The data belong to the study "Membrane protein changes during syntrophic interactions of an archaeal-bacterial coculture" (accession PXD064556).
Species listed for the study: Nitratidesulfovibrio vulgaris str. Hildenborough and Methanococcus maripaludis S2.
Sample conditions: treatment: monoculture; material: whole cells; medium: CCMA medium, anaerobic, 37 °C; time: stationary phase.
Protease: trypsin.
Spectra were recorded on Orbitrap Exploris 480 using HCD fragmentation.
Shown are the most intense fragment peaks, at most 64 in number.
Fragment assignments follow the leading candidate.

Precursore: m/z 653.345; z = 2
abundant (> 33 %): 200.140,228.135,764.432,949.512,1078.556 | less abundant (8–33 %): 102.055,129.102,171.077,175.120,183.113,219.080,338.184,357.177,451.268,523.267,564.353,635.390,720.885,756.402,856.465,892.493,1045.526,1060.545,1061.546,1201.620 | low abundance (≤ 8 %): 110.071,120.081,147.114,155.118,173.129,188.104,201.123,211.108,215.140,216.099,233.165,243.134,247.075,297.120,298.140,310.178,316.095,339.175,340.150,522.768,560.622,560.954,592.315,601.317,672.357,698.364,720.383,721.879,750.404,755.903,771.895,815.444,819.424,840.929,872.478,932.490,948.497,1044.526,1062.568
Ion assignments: 175.120: y1 +R | 338.184: y2 +Y | 451.268: y3 +I | 564.353: y4 +I | 635.390: y5 +A | 764.432: y6 +E | 892.493: y7 +Q | 949.512: y8 +G | 1078.556: y9 +E | 228.135: b2 +NL | 357.177: b3 +E | 932.490: y8-NH3 | 1060.545: y9-H2O | 211.108: b2-NH3 | 340.150: b3-NH3 | 200.140: a2 | 215.140: internal-LE-CO | 243.134: internal-LE | 102.055: imm(E) | 1061.546: y9-H2O M+1
Matches:
1. NLEGQEAIIYR - confident
Modified residues: none | Bonds covered: 9 of 10 | Protein match: Chemotaxis protein CheA (cheA, Q6LYR1) | Protein's organism: Methanococcus maripaludis | Observed mass: 1304.675 Da